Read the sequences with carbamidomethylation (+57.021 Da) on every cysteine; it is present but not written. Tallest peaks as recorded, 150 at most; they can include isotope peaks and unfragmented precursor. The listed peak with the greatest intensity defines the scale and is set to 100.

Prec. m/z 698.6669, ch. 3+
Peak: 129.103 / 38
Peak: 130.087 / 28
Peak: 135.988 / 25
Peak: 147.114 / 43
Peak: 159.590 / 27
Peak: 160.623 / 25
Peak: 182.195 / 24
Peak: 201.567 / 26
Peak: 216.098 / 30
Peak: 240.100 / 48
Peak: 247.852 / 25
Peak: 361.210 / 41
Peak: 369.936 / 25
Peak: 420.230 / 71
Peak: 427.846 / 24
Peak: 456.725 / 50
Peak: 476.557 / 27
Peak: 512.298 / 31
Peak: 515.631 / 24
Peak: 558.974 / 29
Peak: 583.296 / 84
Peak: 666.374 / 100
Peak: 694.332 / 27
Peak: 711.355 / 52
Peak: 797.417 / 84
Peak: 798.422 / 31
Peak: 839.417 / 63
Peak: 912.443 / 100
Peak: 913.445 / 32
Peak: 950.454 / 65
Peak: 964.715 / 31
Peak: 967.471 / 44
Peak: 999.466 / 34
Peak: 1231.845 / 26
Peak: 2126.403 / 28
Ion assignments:
147.11  y_1 +K
420.23  y_3 +CL
583.30  y_4 +Y
711.36  y_5 +Q
839.42  y_6 +Q
967.47  y_7 +Q
512.30  b_6
666.37  b_8 +PG
797.42  b_9 +M
912.44  b_10 +D
456.73  b_10(2+)
999.47  b_11 +S
129.10  y_1-18
130.09  y_1-17
694.33  y_5-17
950.45  y_7-17
216.10  int SQ
798.42  b_9+i
913.45  b_10+i
Best candidate: AGIRGGPGMDSQQQQYCLK
How sure: 99%
Mods: only the fixed ones
Elemental formula: C86H140N28O29S2
Calculated monoisotopic mass: 2092.9782 Da
Protein: Zinc finger protein chinmo-like isoform X1 (LOC113493138, A0A7E5VES0)
Protein positions: 5-23
Stretches of unproven order: A1-G6, P7-G8, C17-L18

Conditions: Taxon: Trichoplusia ni. Conditions of this sample: strain: High Five cells; material: purified recombinant human UBR4/KCMF1/CALM1 complex with copurified insect proteins; extract: HisTrap affinity and size-exclusion purification. The protein sample was treated with trypsin for digestion. The spectra come from Orbitrap Exploris 480, and fragmentation was by HCD.